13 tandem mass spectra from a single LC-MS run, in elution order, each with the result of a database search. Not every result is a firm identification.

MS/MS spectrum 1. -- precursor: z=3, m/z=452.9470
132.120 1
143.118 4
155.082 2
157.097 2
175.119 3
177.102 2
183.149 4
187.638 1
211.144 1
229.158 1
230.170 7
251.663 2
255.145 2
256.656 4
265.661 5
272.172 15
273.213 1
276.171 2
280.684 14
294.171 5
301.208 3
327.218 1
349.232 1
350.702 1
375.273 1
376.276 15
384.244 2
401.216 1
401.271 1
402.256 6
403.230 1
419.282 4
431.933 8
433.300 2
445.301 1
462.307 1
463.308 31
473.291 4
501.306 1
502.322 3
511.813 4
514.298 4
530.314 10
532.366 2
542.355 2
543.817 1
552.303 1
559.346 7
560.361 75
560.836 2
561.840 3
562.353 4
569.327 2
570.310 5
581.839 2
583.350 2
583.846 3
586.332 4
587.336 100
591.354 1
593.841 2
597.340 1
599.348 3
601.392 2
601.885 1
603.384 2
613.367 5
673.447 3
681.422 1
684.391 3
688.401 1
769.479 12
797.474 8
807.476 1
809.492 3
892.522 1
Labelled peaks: 376.276 -> y(1), 463.308 -> y(2), 560.361 -> y(3), 280.684 -> y(3)^2, 673.447 -> y(4), 301.208 -> b(1), 402.256 -> b(2), 530.314 -> b(3), 587.336 -> b(4), 684.391 -> b(5), 797.474 -> b(6), 445.301 -> y(2)-H2O, 542.355 -> y(3)-H2O, 272.172 -> y(3)-NH3^2, 384.244 -> b(2)-H2O, 569.327 -> b(4)-H2O, 570.310 -> b(4)-NH3, 273.213 -> a(1), 502.322 -> a(3), 769.479 -> a(6), 155.082 -> int. GP, 183.149 -> int. PL-CO, 211.144 -> int. PL, 230.170 -> tag ion
Candidate: [TMT6plex]-ATQGPLPSK[TMT6plex]
ID confidence: confident, 99%
Calculated mass: 1355.8178 Da
Mass error: +1.0 ppm
Intensity explained: 72%
Backbone bonds with an ion: 8 of 8
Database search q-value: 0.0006

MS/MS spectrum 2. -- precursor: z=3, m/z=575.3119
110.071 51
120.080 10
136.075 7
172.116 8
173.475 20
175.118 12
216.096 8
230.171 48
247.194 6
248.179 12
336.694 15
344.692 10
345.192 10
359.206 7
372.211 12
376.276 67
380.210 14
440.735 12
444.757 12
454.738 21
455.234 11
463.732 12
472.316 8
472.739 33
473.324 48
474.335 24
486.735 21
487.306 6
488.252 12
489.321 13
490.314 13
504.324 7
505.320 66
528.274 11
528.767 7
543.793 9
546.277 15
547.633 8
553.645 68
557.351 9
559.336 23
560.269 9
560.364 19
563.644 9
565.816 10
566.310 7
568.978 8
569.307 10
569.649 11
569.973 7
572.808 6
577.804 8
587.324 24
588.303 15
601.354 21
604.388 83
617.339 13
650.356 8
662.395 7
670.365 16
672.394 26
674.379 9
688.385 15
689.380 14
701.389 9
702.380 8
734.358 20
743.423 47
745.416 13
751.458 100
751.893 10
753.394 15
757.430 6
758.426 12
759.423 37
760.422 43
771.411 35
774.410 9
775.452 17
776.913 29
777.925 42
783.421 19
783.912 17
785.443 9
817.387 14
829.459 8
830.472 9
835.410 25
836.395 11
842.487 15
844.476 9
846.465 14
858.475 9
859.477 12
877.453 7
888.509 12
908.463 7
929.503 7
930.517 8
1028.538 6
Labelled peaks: 376.276 -> y(1), 505.320 -> y(2), 604.388 -> y(3), 751.458 -> y(4), 888.509 -> y(5), 444.757 -> y(5)^2, 359.206 -> b(1), 488.252 -> b(2), 587.324 -> b(3), 734.358 -> b(4), 835.410 -> b(5), 486.735 -> b(6)^2, 560.269 -> b(7)^2, 487.306 -> y(2)-H2O, 771.411 -> b(5)-CH4SO, 817.387 -> b(5)-H2O, 908.463 -> b(6)-CH4SO, 559.336 -> a(3), 553.645 -> parent-CH4SO^3, 568.978 -> parent-H2O^3, 569.307 -> parent-NH3^3, 110.071 -> imm(H), 120.080 -> imm(F), 230.171 -> tag ion
Candidate: [TMT6plex]-EEVM[Oxidation]THFVEK[TMT6plex] picked at isotope +1
ID confidence: confident, 99%
Calculated mass: 1721.9064 Da
Intensity explained: 41%
Backbone bonds with an ion: 9 of 9
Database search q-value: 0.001
Organism: Chlamydomonas reinhardtii

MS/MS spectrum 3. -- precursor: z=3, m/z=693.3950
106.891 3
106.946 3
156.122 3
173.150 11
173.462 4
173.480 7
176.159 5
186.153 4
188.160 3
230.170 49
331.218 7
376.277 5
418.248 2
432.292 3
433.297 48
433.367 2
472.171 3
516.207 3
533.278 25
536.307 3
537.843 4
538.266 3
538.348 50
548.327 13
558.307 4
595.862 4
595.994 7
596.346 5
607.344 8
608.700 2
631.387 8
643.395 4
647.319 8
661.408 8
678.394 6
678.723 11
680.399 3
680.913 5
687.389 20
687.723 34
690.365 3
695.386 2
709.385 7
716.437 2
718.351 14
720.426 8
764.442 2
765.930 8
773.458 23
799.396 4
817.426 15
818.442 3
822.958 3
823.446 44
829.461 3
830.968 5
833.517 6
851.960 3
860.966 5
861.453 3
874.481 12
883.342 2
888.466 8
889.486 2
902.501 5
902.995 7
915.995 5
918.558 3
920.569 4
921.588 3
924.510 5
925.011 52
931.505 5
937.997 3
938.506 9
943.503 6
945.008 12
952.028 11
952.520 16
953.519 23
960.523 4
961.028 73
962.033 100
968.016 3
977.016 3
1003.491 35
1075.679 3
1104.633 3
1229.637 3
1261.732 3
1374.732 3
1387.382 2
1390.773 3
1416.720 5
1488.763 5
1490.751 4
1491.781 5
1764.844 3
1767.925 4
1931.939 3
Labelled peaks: 376.277 -> y(1), 433.297 -> y(2), 548.327 -> y(3), 661.408 -> y(4), 595.862 -> y(6)^2, 1261.732 -> y(7), 631.387 -> y(7)^2, 680.913 -> y(8)^2, 716.437 -> y(9)^2, 773.458 -> y(10)^2, 830.968 -> y(11)^2, 874.481 -> y(12)^2, 331.218 -> b(1), 418.248 -> b(2), 533.278 -> b(3), 647.319 -> b(4), 718.351 -> b(5), 817.426 -> b(6), 888.466 -> b(7), 709.385 -> b(9)^2, 765.930 -> b(10)^2, 823.446 -> b(11)^2, 851.960 -> b(12)^2, 643.395 -> y(4)-H2O, 764.442 -> y(10)-H2O^2, 690.365 -> a(5), 687.389 -> parent-H2O^3, 687.723 -> parent-NH3^3, 230.170 -> tag ion
Candidate: [TMT6plex]-TSDNAVAD[Carbamidomethyl]K[TMT6plex]IDGK[TMT6plex]
ID confidence: leaning, 65%

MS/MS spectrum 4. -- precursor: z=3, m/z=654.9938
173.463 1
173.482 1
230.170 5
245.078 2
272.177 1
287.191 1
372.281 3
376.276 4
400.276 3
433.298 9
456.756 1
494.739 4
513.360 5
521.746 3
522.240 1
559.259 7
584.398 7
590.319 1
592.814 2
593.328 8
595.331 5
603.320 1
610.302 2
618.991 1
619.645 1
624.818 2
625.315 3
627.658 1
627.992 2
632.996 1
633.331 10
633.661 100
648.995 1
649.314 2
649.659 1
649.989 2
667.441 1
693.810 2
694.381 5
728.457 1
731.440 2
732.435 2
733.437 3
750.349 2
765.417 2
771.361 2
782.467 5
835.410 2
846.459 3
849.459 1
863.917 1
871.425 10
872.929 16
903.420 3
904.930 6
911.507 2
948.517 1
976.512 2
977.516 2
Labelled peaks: 376.276 -> y(1), 433.298 -> y(2), 593.328 -> y(3), 694.381 -> y(4), 765.417 -> y(5), 559.259 -> y(8)^2, 287.191 -> b(1), 400.276 -> b(2), 513.360 -> b(3), 584.398 -> b(4), 731.440 -> b(5), 846.459 -> b(6), 782.467 -> b(6)-CH4SO, 372.281 -> a(2), 633.661 -> parent-CH4SO^3, 648.995 -> parent-H2O^3, 649.314 -> parent-NH3^3, 230.170 -> tag ion
Candidate: [TMT6plex]-GILAM[Oxidation]DESNATC[Carbamidomethyl]GK[TMT6plex] plus a sodium ion in place of a proton (+21.982 Da), site not determined
ID confidence: fairly confident, 90%
Organism: Chlamydomonas reinhardtii

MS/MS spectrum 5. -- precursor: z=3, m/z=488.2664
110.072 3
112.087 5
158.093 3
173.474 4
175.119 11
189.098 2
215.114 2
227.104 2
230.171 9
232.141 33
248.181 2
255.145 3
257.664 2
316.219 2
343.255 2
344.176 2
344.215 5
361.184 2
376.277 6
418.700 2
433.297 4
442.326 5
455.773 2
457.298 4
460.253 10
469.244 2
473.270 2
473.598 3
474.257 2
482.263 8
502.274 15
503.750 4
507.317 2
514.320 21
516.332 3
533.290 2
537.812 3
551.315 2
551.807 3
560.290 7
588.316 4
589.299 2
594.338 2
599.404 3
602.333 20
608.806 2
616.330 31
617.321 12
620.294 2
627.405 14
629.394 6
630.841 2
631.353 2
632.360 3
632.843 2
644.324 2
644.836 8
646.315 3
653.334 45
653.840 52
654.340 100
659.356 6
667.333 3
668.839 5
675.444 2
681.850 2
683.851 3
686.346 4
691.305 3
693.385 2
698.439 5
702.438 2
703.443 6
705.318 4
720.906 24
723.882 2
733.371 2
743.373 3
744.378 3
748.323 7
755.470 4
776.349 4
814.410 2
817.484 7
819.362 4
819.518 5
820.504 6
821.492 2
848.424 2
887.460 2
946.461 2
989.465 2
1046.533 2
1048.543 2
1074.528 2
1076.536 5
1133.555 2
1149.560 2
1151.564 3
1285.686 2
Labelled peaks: 175.119 -> y(1), 232.141 -> y(2), 361.184 -> y(3), 460.253 -> y(4), 418.700 -> y(8)^2, 503.750 -> y(10)^2, 560.290 -> y(11)^2, 344.215 -> b(1), 457.298 -> b(2), 514.320 -> b(3), 627.405 -> b(4), 698.439 -> b(5), 755.470 -> b(6), 158.093 -> y(1)-NH3, 215.114 -> y(2)-NH3, 691.305 -> y(6)-NH3, 748.323 -> y(7)-NH3, 819.362 -> y(8)-NH3, 989.465 -> y(10)-NH3, 316.219 -> a(1), 482.263 -> parent-H2O^3, 112.087 -> imm(R-NH3), 230.171 -> tag ion
Candidate: [TMT6plex]-NLGLAGPEVEGR with a sodium ion in place of a proton (+21.982 Da); the site is not settled
ID confidence: fairly confident, 90%
Organism: Chlamydomonas reinhardtii

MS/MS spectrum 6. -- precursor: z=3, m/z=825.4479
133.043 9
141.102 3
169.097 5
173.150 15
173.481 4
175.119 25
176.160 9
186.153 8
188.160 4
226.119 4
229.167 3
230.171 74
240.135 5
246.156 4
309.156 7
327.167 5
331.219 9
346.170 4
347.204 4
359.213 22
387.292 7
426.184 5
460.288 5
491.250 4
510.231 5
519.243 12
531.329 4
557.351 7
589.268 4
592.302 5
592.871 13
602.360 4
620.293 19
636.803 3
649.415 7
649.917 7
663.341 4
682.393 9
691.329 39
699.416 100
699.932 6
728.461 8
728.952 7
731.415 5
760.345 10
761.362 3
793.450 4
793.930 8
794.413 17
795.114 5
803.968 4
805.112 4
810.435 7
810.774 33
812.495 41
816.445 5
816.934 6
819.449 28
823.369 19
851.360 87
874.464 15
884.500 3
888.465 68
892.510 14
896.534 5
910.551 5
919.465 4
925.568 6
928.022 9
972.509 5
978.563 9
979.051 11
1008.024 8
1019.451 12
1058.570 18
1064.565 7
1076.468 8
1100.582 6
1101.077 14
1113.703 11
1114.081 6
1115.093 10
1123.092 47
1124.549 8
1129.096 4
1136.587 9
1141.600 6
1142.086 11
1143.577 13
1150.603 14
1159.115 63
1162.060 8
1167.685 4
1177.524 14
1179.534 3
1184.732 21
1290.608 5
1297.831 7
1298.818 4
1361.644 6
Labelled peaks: nothing assigned
Candidate: none found

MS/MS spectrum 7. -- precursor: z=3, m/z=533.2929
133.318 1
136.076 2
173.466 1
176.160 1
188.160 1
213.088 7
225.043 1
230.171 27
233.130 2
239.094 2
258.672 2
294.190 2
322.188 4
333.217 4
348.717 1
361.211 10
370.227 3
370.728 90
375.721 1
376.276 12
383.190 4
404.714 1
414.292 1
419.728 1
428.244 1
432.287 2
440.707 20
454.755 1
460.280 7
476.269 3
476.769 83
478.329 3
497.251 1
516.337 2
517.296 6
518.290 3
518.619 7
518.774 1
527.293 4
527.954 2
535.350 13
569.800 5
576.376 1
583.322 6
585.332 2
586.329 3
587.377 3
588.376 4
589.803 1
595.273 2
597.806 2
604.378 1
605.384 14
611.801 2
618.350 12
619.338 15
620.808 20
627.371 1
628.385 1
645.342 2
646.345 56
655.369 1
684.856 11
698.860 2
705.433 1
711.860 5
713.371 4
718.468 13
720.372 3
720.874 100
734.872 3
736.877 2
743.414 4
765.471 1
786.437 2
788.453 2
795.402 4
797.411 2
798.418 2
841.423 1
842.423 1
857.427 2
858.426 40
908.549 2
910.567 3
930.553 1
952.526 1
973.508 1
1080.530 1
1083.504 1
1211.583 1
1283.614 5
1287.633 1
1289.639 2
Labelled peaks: 376.276 -> y(1), 605.384 -> y(4), 718.468 -> y(5), 428.244 -> y(6)^2, 952.526 -> y(7), 476.769 -> y(7)^2, 569.800 -> y(9)^2, 619.338 -> y(10)^2, 361.211 -> b(1), 460.280 -> b(2), 517.296 -> b(3), 646.345 -> b(4), 516.337 -> y(3)-H2O, 258.672 -> y(3)-H2O^2, 587.377 -> y(4)-H2O, 294.190 -> y(4)-H2O^2, 419.728 -> y(6)-NH3^2, 333.217 -> a(1), 432.287 -> a(2), 618.350 -> a(4), 527.293 -> parent-H2O^3, 230.171 -> tag ion
Candidate: [TMT6plex]-MVGEPDIAGTK[TMT6plex] with a sodium ion in place of a proton (+21.982 Da); the site is not settled
ID confidence: fairly confident, 90%
Organism: Chlamydomonas reinhardtii

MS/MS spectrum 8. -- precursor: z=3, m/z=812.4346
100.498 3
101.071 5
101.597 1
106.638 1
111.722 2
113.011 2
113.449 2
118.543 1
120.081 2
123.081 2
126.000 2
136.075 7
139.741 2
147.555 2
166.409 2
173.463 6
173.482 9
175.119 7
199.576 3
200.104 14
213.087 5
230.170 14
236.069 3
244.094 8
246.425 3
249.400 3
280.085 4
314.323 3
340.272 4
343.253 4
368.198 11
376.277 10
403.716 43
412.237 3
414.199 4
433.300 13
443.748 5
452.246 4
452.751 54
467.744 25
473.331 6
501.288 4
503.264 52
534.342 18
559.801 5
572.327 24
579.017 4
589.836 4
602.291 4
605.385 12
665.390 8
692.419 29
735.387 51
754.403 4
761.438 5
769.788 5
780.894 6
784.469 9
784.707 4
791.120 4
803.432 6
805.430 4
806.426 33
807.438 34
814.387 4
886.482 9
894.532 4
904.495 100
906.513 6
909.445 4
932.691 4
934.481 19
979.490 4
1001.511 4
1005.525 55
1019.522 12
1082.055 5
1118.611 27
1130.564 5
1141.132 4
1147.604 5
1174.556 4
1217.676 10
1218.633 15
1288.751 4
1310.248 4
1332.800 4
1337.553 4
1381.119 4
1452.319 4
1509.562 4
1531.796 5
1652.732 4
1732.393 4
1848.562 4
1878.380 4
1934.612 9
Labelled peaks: 376.277 -> y(1), 433.300 -> y(2), 534.342 -> y(3), 605.385 -> y(4), 692.419 -> y(5), 807.438 -> y(6), 904.495 -> y(7), 452.751 -> y(7)^2, 1019.522 -> y(8), 1218.633 -> y(10), 501.288 -> b(3), 572.327 -> b(4), 735.387 -> b(5), 806.426 -> b(6), 934.481 -> b(7), 1005.525 -> b(8), 1118.611 -> b(9), 1217.676 -> b(10), 1531.796 -> b(13), 886.482 -> y(7)-H2O, 443.748 -> y(7)-H2O^2, 1001.511 -> y(8)-H2O, 1130.564 -> y(9)-NH3, 200.104 -> int. AQ, 213.087 -> int. DP, 244.094 -> int. QD, 414.199 -> int. VAQD, 101.071 -> imm(Q), 136.075 -> imm(Y), 230.170 -> tag ion
Candidate: [TMT6plex]-AAEAYAQAIVAQDPN[Deamidated]SATGK[TMT6plex]
ID confidence: confident, 99%
Calculated mass: 2434.2746 Da
Mass error: +3.0 ppm
Intensity explained: 61%
Backbone bonds with an ion: 16 of 19
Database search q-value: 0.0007

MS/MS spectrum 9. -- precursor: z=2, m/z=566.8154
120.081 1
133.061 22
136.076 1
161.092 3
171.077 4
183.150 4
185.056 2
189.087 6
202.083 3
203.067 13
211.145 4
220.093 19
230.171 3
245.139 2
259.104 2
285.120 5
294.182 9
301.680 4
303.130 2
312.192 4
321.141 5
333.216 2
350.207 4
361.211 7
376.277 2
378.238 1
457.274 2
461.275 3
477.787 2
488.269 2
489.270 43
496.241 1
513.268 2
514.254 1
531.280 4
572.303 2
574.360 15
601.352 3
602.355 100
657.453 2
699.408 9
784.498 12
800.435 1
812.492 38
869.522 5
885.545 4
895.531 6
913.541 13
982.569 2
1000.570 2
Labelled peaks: 133.061 -> y(1), 220.093 -> y(2), 321.141 -> y(3), 531.280 -> y(5), 361.211 -> b(1), 489.270 -> b(2), 602.355 -> b(3), 699.408 -> b(4), 812.492 -> b(5), 913.541 -> b(6), 1000.570 -> b(7), 202.083 -> y(2)-H2O, 203.067 -> y(2)-NH3, 303.130 -> y(3)-H2O, 513.268 -> y(5)-H2O, 514.254 -> y(5)-NH3, 895.531 -> b(6)-H2O, 982.569 -> b(7)-H2O, 333.216 -> a(1), 461.275 -> a(2), 574.360 -> a(3), 784.498 -> a(5), 885.545 -> a(6), 161.092 -> int. TS-CO, 171.077 -> int. TS-H2O, 183.150 -> int. LP-CO, 189.087 -> int. TS, 211.145 -> int. LP, 294.182 -> int. PLT-H2O, 312.192 -> int. PLT, 230.171 -> tag ion
Candidate: [TMT6plex]-MQLPLTSN
ID confidence: confident, 99%
Calculated mass: 1131.6161 Da
Mass error: +0.1 ppm
Intensity explained: 89%
Backbone bonds with an ion: 7 of 7
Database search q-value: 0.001

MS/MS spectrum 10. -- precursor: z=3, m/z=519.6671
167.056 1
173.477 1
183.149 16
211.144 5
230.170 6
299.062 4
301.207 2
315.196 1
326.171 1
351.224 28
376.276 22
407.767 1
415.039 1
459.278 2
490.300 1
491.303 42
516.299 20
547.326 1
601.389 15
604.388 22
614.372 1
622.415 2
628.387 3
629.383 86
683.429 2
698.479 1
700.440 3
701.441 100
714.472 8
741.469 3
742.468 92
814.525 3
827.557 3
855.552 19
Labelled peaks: 376.276 -> y(1), 491.303 -> y(2), 604.388 -> y(3), 701.441 -> y(4), 351.224 -> y(4)^2, 814.525 -> y(5), 407.767 -> y(5)^2, 301.207 -> b(1), 459.278 -> b(3), 516.299 -> b(4), 629.383 -> b(5), 742.468 -> b(6), 855.552 -> b(7), 683.429 -> y(4)-H2O, 601.389 -> a(5), 714.472 -> a(6), 827.557 -> a(7), 183.149 -> int. IP-CO, 211.144 -> int. IP, 326.171 -> int. PID, 230.170 -> tag ion
Candidate: [TMT6plex]-AGTGIIIPIDK[TMT6plex] picked at isotope +1
ID confidence: confident, 99%
Calculated mass: 1554.9751 Da
Intensity explained: 95%
Backbone bonds with an ion: 9 of 10
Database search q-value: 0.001
Organism: Chlamydomonas reinhardtii

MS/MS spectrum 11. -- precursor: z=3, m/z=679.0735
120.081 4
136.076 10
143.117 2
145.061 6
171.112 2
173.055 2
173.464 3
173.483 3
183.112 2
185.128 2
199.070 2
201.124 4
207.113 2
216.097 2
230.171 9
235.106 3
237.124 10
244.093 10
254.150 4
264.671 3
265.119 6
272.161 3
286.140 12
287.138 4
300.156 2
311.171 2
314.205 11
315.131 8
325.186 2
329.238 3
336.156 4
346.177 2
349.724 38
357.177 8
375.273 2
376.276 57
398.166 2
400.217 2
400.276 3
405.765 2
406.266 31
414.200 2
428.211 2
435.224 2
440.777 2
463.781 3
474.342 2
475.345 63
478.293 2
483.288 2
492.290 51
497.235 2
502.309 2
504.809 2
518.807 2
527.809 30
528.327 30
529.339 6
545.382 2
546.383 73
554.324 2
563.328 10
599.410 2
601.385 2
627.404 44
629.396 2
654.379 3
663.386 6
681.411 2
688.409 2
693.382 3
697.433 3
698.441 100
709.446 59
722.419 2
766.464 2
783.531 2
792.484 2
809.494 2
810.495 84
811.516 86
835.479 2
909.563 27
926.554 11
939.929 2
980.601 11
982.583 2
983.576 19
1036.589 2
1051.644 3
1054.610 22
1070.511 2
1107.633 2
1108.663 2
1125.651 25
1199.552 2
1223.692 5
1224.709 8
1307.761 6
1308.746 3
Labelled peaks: 376.276 -> y(1), 475.345 -> y(2), 546.383 -> y(3), 709.446 -> y(4), 810.495 -> y(5), 909.563 -> y(6), 980.601 -> y(7), 1051.644 -> y(8), 1108.663 -> y(9), 1223.692 -> y(10), 329.238 -> b(1), 400.276 -> b(2), 627.404 -> b(4), 698.441 -> b(5), 926.554 -> b(7), 983.576 -> b(8), 1054.610 -> b(9), 1125.651 -> b(10), 1224.709 -> b(11), 792.484 -> y(5)-H2O, 681.411 -> b(5)-NH3, 1107.633 -> b(10)-H2O, 1307.761 -> b(12)-H2O, 1308.746 -> b(12)-NH3, 599.410 -> a(4), 143.117 -> int. VA-CO, 145.061 -> int. N[Deamidated]G-CO, 171.112 -> int. VA, 173.055 -> int. N[Deamidated]G, 183.112 -> int. VT-H2O, 185.128 -> int. AL, 201.124 -> int. VT, 207.113 -> int. YA-CO, 235.106 -> int. YA, 237.124 -> int. TY-CO, 244.093 -> int. N[Deamidated]GA, 254.150 -> int. AVT-H2O, 265.119 -> int. TY, 272.161 -> int. AVT, 286.140 -> int. LN[Deamidated]G, 300.156 -> int. ALN[Deamidated], 315.131 -> int. N[Deamidated]GAA, 336.156 -> int. TYA, 357.177 -> int. ALN[Deamidated]G, 435.224 -> int. AVTY, 136.076 -> imm(Y), 230.171 -> tag ion
Candidate: [TMT6plex]-VAQVALN[Deamidated]GAAVTYAVK[TMT6plex] picked at isotope +1
ID confidence: fairly confident, 90%
Calculated mass: 2033.1927 Da
Intensity explained: 66%
Backbone bonds with an ion: 14 of 15

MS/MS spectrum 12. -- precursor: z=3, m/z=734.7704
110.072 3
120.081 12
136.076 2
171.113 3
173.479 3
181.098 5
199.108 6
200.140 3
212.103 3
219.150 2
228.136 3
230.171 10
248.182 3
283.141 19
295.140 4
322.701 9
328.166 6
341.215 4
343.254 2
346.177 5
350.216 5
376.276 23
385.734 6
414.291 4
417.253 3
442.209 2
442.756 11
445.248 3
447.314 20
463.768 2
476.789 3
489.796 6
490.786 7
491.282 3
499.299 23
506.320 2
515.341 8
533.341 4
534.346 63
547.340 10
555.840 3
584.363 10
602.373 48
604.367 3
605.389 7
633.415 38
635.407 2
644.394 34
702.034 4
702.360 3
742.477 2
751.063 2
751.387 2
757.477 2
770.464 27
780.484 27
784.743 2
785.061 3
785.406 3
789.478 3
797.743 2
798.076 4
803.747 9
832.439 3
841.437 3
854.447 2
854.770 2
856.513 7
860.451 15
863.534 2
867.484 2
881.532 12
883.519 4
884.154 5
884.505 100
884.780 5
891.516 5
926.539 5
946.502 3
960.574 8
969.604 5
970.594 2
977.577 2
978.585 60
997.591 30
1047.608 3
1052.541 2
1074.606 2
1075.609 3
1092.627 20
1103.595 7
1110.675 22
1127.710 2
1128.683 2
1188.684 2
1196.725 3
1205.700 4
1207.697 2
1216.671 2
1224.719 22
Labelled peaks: 376.276 -> y(1), 447.314 -> y(2), 534.346 -> y(3), 633.415 -> y(4), 780.484 -> y(5), 881.532 -> y(6), 978.585 -> y(7), 489.796 -> y(7)^2, 1092.627 -> y(8), 343.254 -> b(1), 414.291 -> b(2), 515.341 -> b(3), 602.373 -> b(4), 770.464 -> b(6), 884.505 -> b(7), 997.591 -> b(8), 1110.675 -> b(9), 1224.719 -> b(10), 960.574 -> y(7)-H2O, 1075.609 -> y(8)-NH3, 1188.684 -> y(9)-NH3, 584.363 -> b(4)-H2O, 867.484 -> b(7)-NH3, 1207.697 -> b(10)-NH3, 856.513 -> a(7), 1196.725 -> a(10), 171.113 -> int. PT-CO, 181.098 -> int. PT-H2O, 199.108 -> int. PT, 200.140 -> int. NI-CO, 212.103 -> int. NP, 228.136 -> int. NI, 283.141 -> int. PAN, 328.166 -> int. PTF-H2O, 346.177 -> int. PTF, 445.248 -> int. PTFV, 120.081 -> imm(F), 230.171 -> tag ion
Candidate: [TMT6plex]-LATSPANILNPTFVSAK[TMT6plex]
ID confidence: confident, 99%
Calculated mass: 2201.2825 Da
Mass error: +3.1 ppm
Intensity explained: 69%
Backbone bonds with an ion: 15 of 16
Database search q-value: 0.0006

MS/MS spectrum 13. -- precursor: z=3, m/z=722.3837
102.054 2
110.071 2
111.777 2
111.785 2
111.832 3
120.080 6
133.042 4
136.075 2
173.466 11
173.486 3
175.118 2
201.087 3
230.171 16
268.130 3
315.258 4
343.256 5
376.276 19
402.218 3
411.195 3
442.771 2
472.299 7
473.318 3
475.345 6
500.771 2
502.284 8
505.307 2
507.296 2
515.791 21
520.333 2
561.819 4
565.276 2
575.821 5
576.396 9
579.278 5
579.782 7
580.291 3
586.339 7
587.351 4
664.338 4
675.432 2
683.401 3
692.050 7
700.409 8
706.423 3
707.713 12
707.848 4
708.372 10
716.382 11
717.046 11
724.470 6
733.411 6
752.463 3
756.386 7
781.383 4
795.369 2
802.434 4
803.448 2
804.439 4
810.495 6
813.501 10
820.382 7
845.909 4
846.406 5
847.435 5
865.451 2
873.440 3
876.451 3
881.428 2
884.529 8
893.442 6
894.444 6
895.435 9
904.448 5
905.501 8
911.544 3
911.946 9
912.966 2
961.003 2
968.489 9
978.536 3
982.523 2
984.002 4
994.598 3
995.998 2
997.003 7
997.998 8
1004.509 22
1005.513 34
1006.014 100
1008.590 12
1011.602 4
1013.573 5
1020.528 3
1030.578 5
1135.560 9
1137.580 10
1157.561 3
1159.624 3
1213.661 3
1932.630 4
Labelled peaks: 376.276 -> y(1), 475.345 -> y(2), 576.396 -> y(3), 810.495 -> y(5), 911.544 -> y(6), 1008.590 -> y(7), 1159.624 -> y(8), 847.435 -> y(12)^2, 911.946 -> y(13)^2, 343.256 -> b(1), 472.299 -> b(2), 586.339 -> b(3), 733.411 -> b(4), 893.442 -> b(5), 1157.561 -> b(7), 315.258 -> a(1), 865.451 -> a(5), 716.382 -> parent-H2O^3, 102.054 -> imm(E), 120.080 -> imm(F), 133.042 -> imm(C(cam)), 230.171 -> tag ion, 894.444 -> b(5) M+1
Candidate: [TMT6plex]-LENFC[Carbamidomethyl]IEPTSFTVK[TMT6plex] with a sodium ion in place of a proton (+21.982 Da); the site is not settled
ID confidence: fairly confident, 90%

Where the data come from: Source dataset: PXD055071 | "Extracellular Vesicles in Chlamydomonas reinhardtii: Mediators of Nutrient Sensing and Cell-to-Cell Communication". The sample originates from Chlamydomonas reinhardtii. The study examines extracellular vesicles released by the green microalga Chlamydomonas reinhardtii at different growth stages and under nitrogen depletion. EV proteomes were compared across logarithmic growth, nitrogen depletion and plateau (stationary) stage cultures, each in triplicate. The sample: material: extracellular vesicles from culture medium. Protease used: trypsin. The measurements used Orbitrap Fusion as the mass spectrometer and HCD for fragmentation.